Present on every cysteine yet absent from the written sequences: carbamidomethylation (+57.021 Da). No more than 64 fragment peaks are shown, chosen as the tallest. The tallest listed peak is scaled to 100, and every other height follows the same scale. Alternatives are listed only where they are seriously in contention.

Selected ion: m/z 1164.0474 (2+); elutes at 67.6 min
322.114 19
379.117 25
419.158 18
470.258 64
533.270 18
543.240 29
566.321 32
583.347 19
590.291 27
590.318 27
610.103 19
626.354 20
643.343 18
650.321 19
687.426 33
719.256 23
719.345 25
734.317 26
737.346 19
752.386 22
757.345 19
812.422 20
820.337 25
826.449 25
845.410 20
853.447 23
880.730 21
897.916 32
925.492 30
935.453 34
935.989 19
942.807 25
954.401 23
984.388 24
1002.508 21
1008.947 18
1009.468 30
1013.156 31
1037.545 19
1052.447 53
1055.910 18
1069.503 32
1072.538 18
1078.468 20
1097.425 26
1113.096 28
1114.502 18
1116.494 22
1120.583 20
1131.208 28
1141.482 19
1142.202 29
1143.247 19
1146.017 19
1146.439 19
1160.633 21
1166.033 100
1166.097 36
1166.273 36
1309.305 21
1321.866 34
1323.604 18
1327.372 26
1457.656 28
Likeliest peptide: ILNEIDAGVCEEMTYAEIEK
Estimated probability: 90%
Modified residues: only the fixed ones; Chemical formula: C99H159N23O37S2; Explained intensity: 13%; Cleavages seen: 5 of 19; Protein match: 6-phosphofructo-2-kinase/fructose-2,6-bisphosphatase 2 (PFKFB2, O60825); Protein positions: 323-342; Protein's organism: Homo sapiens; Observed mass: 2326.080 Da; Order not shown by the fragments: I1-E4, D6-V9, C10-M13, Y15-K20
Assigned peaks:
m/z 470.258: b4
m/z 566.321: b5-NH3
m/z 583.347: b5
m/z 752.386: y6
m/z 853.447: y7
m/z 925.492: b9
m/z 1457.656: b13-NH3

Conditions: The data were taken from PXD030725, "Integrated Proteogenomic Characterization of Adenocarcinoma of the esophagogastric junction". The biological source of the sample is Homo sapiens. enzyme=trypsin. Spectra were acquired on autoflex.